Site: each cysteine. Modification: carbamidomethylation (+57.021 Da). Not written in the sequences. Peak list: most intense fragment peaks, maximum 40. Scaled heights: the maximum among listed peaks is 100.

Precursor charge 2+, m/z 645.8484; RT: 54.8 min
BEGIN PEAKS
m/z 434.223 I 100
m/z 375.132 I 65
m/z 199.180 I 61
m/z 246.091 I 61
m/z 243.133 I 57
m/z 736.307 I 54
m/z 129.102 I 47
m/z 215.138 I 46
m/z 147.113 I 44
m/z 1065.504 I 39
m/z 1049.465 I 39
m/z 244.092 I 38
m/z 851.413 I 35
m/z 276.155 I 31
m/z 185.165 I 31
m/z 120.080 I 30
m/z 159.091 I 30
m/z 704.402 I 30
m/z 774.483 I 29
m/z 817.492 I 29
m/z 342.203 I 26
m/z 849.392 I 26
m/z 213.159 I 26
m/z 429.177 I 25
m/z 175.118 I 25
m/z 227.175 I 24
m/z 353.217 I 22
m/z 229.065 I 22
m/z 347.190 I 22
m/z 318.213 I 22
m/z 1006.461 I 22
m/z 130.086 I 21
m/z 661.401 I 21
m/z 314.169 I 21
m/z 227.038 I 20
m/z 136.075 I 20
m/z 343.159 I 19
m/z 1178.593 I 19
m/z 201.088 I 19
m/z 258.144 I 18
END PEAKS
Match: MNEVISLWK[Carbamyl]K
Match confidence: high
Modified residues: carbamylation on K9; Intensity explained: 31%; Bonds covered: 6 of 9; Protein match: Spectrin alpha chain, non-erythrocytic 1 (SPTAN1, Q13813); Protein's organism: Homo sapiens; Precursor neutral mass: 1289.682 Da
Annotation: [(129.10, "y1-H2O"), (130.09, "y1-NH3"), (147.11, "y1"), (159.09, "imm. W"), (229.07, "b2-NH3"), (246.09, "b2"), (318.21, "y2"), (342.20, "internal EVI"), (343.16, "internal NEV"), (375.13, "b3"), (704.40, "y5"), (817.49, "y6")]

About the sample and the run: In terms of species, the sample is from Homo sapiens. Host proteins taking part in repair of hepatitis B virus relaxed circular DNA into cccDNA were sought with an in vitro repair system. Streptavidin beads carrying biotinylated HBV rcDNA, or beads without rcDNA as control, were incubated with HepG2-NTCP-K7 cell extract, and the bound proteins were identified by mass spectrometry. The sample: strain: HepG2-NTCP-K7; material: cell extract; time: 5 min; extract: streptavidin bead pull-down, urea elution. Enzyme used for proteolysis: trypsin. Which instrument and fragmentation? Orbitrap Exploris 480 and HCD.